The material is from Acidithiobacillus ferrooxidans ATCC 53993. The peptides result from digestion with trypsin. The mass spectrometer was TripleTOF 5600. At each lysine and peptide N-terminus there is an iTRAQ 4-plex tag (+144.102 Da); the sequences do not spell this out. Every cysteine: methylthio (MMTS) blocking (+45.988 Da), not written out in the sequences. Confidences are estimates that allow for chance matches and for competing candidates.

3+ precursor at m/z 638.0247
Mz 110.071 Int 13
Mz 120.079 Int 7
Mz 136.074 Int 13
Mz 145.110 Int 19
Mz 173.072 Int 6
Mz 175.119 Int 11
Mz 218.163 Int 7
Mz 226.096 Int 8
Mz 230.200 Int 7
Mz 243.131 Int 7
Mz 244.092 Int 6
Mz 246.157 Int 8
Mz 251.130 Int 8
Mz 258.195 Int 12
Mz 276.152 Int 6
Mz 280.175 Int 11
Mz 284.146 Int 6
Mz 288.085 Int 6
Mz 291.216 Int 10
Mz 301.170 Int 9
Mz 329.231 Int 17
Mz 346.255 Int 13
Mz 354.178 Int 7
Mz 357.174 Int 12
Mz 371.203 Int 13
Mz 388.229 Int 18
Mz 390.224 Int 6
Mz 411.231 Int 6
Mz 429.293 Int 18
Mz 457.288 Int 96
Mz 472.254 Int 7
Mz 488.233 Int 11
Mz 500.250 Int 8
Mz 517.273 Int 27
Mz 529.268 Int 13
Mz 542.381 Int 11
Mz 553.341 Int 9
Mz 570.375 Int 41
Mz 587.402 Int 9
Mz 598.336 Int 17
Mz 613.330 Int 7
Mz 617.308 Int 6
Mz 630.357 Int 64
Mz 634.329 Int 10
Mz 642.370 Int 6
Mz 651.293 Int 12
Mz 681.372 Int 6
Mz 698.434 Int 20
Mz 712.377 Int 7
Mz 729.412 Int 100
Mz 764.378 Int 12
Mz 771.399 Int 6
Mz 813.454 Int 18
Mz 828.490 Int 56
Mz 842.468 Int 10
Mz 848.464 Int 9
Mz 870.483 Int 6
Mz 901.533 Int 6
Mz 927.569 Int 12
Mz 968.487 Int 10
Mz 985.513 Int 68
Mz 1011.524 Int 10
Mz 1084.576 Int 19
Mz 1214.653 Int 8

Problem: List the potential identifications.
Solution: LAQLQDGDVVVLENVR
Confidence: very strong, 99%
Alternative assignments: -

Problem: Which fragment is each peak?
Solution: 145.110 = intact tag | 175.119 = y1 | 230.200 = a1 | 244.092 = int. QD | 258.195 = b1 | 288.085 = int. DGD | 329.231 = b2 | 357.174 = int. LQD | 371.203 = y3-NH3 | 388.229 = y3 | 429.293 = a3 | 457.288 = b3 | 500.250 = y4-NH3 | 517.273 = y4 | 542.381 = a4 | 553.341 = b4-NH3 | 570.375 = b4 | 613.330 = y5-NH3 | 630.357 = y5 | 698.434 = b5 | 729.412 = y6 | 813.454 = b6 | 828.490 = y7 | 870.483 = b7 | 927.569 = y8 | 968.487 = b8-NH3 | 985.513 = b8 | 1084.576 = b9 | 1214.653 = y11

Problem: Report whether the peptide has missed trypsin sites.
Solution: The peptide contains none.

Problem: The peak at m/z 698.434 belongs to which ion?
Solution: The ion observed at m/z 698.434 is b5. It represents the first 5 residues (LAQLQ), charge 1+.

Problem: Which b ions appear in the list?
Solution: b1, b2, b3, b4, b5, b6, b7, b8 and b9.